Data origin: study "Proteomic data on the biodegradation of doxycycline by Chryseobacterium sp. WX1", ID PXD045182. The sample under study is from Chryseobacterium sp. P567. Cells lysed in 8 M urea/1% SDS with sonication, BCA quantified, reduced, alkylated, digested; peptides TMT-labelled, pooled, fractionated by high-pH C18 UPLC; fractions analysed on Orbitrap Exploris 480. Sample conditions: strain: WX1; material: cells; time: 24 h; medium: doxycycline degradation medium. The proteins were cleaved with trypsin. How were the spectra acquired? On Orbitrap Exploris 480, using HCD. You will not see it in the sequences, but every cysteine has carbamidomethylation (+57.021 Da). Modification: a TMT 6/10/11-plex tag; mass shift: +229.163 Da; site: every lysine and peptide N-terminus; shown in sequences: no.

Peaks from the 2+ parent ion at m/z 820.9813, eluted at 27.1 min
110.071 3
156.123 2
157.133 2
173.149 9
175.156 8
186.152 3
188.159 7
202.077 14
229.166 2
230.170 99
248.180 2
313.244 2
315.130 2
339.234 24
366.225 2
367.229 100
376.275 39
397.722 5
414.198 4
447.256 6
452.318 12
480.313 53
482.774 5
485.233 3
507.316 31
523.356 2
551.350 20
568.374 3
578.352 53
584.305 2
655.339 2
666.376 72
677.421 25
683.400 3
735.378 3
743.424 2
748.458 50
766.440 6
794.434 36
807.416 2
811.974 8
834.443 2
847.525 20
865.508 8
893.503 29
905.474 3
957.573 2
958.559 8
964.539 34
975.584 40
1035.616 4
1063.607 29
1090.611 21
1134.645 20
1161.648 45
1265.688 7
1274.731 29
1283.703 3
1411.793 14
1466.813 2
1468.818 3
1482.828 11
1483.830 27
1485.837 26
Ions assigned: 376.275 [y1 +K] | 507.316 [y2 +M] | 578.352 [y3 +A] | 677.421 [y4 +V] | 748.458 [y5 +A] | 847.525 [y6 +V] | 975.584 [y7 +Q] | 1090.611 [y8 +D] | 1161.648 [y9 +A] | 1274.731 [y10 +I] | 367.229 [b1 +H] | 480.313 [b2 +I] | 551.350 [b3 +A] | 666.376 [b4 +D] | 794.434 [b5 +Q] | 397.722 [b5²⁺] | 893.503 [b6 +V] | 447.256 [b6²⁺] | 964.539 [b7 +A] | 482.774 [b7²⁺] | 1063.607 [b8 +V] | 1134.645 [b9 +A] | 1265.688 [b10 +M] | 958.559 [y7-NH3] | 339.234 [a1] | 452.318 [a2] | 523.356 [a3] | 766.440 [a5] | 865.508 [a6] | 1035.616 [a8] | 811.974 [p-H2O²⁺] | 315.130 [internal-ADQ] | 414.198 [internal-ADQV] | 110.071 [immonium H] | 230.170 [cleaved tag]
First choice: HIADQVAVAMK
Certainty: 0.99
Other possibilities: -
Modifications: only the fixed ones
Elemental formula: C67[13C]8H127N17[15N]2O19S
Mass error: -0.3 ppm
Explained intensity: 85%
Bonds covered: 10 of 10
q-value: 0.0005
Neutral mass: 1639.948 Da
Stretches of unproven order: none